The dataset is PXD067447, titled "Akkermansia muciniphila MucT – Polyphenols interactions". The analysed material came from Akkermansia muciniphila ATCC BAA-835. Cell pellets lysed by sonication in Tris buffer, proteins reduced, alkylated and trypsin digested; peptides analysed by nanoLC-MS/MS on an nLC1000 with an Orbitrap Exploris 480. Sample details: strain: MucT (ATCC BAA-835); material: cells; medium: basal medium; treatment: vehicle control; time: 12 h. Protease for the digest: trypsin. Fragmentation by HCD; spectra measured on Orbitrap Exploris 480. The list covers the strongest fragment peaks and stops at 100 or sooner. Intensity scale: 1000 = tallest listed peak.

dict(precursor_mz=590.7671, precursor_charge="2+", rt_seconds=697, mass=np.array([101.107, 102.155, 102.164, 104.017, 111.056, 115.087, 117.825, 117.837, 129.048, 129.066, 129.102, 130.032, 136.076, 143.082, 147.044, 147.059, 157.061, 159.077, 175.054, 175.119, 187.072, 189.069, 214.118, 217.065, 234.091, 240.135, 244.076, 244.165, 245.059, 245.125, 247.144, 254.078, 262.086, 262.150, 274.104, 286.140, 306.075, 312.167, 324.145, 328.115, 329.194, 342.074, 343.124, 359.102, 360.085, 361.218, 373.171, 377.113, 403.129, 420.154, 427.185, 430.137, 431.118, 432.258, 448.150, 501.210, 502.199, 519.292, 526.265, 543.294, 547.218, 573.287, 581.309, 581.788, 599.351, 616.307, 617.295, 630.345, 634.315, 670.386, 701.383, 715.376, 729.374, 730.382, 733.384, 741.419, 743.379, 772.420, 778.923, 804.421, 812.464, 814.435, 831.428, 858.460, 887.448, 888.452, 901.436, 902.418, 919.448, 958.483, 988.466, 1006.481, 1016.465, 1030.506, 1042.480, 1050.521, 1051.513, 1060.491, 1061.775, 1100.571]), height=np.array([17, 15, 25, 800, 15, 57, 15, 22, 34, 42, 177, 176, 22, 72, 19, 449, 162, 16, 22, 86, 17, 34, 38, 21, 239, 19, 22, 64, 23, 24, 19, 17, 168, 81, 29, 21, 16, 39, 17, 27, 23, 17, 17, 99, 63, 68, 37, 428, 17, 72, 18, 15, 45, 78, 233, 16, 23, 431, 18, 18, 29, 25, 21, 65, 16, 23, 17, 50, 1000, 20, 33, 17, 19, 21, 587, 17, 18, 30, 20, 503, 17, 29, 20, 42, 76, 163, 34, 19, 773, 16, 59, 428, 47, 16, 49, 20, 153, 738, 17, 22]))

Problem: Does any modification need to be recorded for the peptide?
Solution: Reportable modification: yes; propionamide on C1.

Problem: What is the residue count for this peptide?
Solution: Residues: 11.

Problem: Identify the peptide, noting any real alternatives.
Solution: C[Propionamide]SDAVDSAVSR
Assignment confidence: 90%

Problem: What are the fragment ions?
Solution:
147.059: a1
159.077: int(SA)
175.119: y1
187.072: int(DA)
234.091: a2
244.076: b2-H2O
245.125: y2-NH3
262.086: b2
262.150: y2
274.104: int(SDA)
286.140: int(DAV)
359.102: b3-H2O
361.218: y3
373.171: int(SDAV)
377.113: b3
420.154: a4
430.137: b4-H2O
432.258: y4
448.150: b4
519.292: y5
547.218: b5
616.307: y6-H2O
617.295: y6-NH3
634.315: y6
715.376: y7-H2O
733.384: y7
804.421: y8
901.436: y9-H2O
902.418: y9-NH3
919.448: y9
988.466: y10-H2O
1006.481: y10

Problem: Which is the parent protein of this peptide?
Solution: Serine/threonine protein kinase (Amuc_0196, B2UM91), residues 224 to 234.

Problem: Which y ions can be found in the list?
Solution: y1, y2, y3, y4, y5, y6, y7, y8, y9 and y10.